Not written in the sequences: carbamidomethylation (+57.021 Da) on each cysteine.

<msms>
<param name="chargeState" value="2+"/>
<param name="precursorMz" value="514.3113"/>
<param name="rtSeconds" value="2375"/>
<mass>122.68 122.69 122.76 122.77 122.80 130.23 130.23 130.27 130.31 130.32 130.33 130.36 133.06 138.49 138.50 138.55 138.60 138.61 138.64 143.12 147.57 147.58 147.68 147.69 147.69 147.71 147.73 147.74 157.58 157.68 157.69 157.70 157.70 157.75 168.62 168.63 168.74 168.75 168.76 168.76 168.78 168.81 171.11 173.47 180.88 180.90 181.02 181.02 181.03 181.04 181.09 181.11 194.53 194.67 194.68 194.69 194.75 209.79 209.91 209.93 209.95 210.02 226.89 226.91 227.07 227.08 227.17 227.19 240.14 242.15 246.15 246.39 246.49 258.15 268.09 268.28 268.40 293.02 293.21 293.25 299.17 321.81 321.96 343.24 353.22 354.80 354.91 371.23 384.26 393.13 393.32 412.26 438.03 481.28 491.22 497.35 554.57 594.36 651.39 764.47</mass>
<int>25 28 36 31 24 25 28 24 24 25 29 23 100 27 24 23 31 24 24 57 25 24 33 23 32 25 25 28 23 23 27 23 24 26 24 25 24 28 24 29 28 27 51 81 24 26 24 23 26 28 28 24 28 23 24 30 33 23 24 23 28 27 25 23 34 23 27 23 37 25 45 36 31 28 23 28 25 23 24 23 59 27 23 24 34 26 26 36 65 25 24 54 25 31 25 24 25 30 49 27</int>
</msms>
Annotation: y2 (133.06); y3 (246.15); b2 (171.11); b3 (242.15); b4 (299.17); b5 (412.26); b8-H2O (651.39); b9-H2O (764.47); a2 (143.12); a5 (384.26)
Rank 1: GLAGILGSIIGG
Confidence: confident, 99%
Formula: C46H82N12O14
Calculated mass: 1026.6073 Da
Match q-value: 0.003
Protein match: Putative hydroxylamine oxidoreductase hao (hao, Q1Q5N7)
Location: 553-564
Protein's organism: Kuenenia stuttgartiensis
Observed mass: 1026.608 Da
Stretches of unproven order: G1-L2, L6-I9

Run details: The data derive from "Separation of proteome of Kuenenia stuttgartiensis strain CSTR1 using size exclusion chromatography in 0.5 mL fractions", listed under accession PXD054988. This sample is of Candidatus Kuenenia stuttgartensis origin. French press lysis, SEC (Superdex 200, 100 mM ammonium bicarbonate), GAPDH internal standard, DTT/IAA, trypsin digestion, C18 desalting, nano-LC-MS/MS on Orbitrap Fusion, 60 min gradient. Sample details: run type: fraction series; strain: CSTR1; material: cell extract; extract: size exclusion fraction F4 (0.5 mL); fraction: F4. The proteins underwent trypsin digestion. Instrument: Orbitrap Fusion; fragmentation: HCD.